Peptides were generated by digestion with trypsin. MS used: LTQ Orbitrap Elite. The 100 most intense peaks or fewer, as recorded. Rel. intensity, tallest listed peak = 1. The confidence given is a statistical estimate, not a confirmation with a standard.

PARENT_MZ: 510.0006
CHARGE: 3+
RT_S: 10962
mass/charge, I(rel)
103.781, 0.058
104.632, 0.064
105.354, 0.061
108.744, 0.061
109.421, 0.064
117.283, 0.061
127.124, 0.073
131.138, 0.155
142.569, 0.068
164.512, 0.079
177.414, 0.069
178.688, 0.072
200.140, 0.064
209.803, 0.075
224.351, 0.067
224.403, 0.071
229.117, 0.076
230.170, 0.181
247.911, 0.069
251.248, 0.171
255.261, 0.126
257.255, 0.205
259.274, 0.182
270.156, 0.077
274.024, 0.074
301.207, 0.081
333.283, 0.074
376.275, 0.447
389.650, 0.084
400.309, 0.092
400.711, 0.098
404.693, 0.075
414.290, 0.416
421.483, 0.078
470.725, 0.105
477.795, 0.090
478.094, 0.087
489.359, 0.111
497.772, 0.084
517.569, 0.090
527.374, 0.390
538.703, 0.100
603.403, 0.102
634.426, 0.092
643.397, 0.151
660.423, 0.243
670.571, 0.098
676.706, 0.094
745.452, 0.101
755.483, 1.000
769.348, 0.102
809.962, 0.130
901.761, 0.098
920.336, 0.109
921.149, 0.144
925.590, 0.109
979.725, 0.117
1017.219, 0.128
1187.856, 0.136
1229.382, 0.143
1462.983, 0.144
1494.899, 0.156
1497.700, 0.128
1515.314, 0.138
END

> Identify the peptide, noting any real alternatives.
[TMT6plex]-ALILDLGNLK[TMT6plex] (0.99)

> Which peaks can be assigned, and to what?
y(1): 376.275
y(2): 489.359
y(3): 603.403
y(4): 660.423
b(1): 301.207
b(2): 414.290
b(3): 527.374
b(5): 755.483
b(7): 925.590
y(4)-NH3: 643.397
tag ion: 230.170
tag reporter: 127.124
tag reporter: 131.138

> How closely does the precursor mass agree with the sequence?
Theoretical m/z = 510.0007, thus error = -0.1 ppm.

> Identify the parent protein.
Vacuolar protein sorting-associated protein 13A/C (MGAL_10B070249, A0A8B6GML2), residues 667 to 676.

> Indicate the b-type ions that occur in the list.
b1, b2, b3, b5 and b7.

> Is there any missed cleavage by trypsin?
None were missed.